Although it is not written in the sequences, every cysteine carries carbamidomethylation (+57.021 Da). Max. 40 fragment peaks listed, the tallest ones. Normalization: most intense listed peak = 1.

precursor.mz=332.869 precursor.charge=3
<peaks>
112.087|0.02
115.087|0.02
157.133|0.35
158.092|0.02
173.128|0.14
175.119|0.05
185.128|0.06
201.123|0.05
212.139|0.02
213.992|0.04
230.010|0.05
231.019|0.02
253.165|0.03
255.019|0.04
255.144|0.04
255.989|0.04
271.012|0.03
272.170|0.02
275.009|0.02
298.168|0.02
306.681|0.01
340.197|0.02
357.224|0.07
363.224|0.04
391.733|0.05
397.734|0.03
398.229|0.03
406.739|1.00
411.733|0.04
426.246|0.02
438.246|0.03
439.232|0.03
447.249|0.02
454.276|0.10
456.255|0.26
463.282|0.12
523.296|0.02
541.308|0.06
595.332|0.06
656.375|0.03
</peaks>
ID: ALSLRPSPR
Confidence: 99%
Modifications: none | Formula: C43H77N15O12 | Intensity explained: 81% | Bonds covered: 6 of 8
Fragment matches:
<peaks>
112.087|0.02 immonium R-NH3
115.087|0.02 n/a
157.133|0.35 a_2
158.092|0.02 y_1-NH3
173.128|0.14 int. LS-CO
175.119|0.05 y_1
185.128|0.06 b_2
201.123|0.05 int. LS
212.139|0.02 n/a
213.992|0.04 n/a
230.010|0.05 n/a
231.019|0.02 n/a
253.165|0.03 n/a
255.019|0.04 n/a
255.144|0.04 y_2-NH3
255.989|0.04 n/a
271.012|0.03 n/a
272.170|0.02 y_2
275.009|0.02 n/a
298.168|0.02 y_5-NH3++
306.681|0.01 y_5++
340.197|0.02 n/a
357.224|0.07 int. SLR
363.224|0.04 n/a
391.733|0.05 n/a
397.734|0.03 y_7-H2O++
398.229|0.03 y_7-NH3++
406.739|1.00 y_7++
411.733|0.04 n/a
426.246|0.02 n/a
438.246|0.03 y_4-H2O
439.232|0.03 y_4-NH3
447.249|0.02 n/a
454.276|0.10 y_8-H2O++
456.255|0.26 y_4
463.282|0.12 y_8++
523.296|0.02 n/a
541.308|0.06 n/a
595.332|0.06 y_5-NH3
656.375|0.03 n/a
</peaks>

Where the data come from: Species sampled: Homo sapiens. Fragmentation was carried out by HCD.